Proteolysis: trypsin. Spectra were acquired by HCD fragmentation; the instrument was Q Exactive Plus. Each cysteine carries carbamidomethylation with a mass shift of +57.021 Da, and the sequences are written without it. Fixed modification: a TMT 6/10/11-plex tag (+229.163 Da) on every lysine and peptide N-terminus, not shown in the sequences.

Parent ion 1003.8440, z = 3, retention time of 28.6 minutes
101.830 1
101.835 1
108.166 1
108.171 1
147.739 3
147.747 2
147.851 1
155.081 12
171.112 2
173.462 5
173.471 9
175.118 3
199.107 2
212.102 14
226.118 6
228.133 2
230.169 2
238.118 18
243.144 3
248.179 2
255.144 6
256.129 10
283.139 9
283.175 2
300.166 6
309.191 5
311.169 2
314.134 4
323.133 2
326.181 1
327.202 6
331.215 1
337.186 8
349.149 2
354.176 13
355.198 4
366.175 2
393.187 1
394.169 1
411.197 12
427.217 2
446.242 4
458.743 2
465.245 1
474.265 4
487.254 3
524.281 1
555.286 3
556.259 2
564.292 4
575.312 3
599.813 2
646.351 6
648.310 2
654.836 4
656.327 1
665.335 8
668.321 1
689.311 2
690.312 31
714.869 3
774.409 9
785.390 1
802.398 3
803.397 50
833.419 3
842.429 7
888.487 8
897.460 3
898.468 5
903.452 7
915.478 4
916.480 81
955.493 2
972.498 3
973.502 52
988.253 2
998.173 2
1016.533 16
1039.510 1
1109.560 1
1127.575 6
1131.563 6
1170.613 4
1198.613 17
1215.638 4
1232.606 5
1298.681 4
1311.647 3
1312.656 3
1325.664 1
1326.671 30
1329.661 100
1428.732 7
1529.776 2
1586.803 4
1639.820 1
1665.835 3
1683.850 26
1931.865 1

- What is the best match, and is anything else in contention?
  TDEDLIGPGAQPGTVPTDLEQATGLER
P(correct): 99%
Competing matches: none in contention

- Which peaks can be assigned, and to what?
  155.08 internal GP, 171.11 internal IG, 175.12 y1, 199.11 internal PT, 212.10 internal GPG, 226.12 internal QP, 230.17 cleaved tag, 238.12 internal PGT-H2O, 256.13 internal PGT, 283.14 internal QPG, 314.13 internal PTD, 331.22 b1, 354.18 internal PGAQ, 355.20 internal PGTV, 427.22 internal PTDL, 446.24 b2, 474.27 y4, 556.26 internal PTDLE, 575.31 y5, 646.35 y6, 656.33 y12-H2O++, 665.34 y12++, 690.31 b4, 714.87 y13++, 774.41 y7, 785.39 b5-H2O, 803.40 b5, 833.42 y16-H2O++, 842.43 y16++, 888.49 a6, 897.46 y17-H2O++, 898.47 b6-H2O, 903.45 y8, 916.48 b6, 955.49 b7-H2O, 973.50 b7, 998.17 p-NH3+++, 1016.53 y9, 1109.56 b9-H2O, 1127.58 b9, 1131.56 y10, 1170.61 a10, 1198.61 b10, 1232.61 y11, 1298.68 a11, 1311.65 y12-H2O, 1312.66 y12-H2O M+1, 1326.67 b11, 1329.66 y12, 1428.73 y13, 1529.78 y14, 1586.80 y15, 1665.84 y16-H2O, 1683.85 y16

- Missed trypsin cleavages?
  There are none.

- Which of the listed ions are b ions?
  b1, b2, b4, b5, b6, b7, b9, b10 and b11.

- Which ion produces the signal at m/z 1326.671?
  That peak, m/z 1326.671, is b11: the first 11 residues (TDEDLIGPGAQ), charge 1+.

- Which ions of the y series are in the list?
  y1, y4, y5, y6, y7, y8, y9, y10, y11, y12, y13, y14, y15 and y16.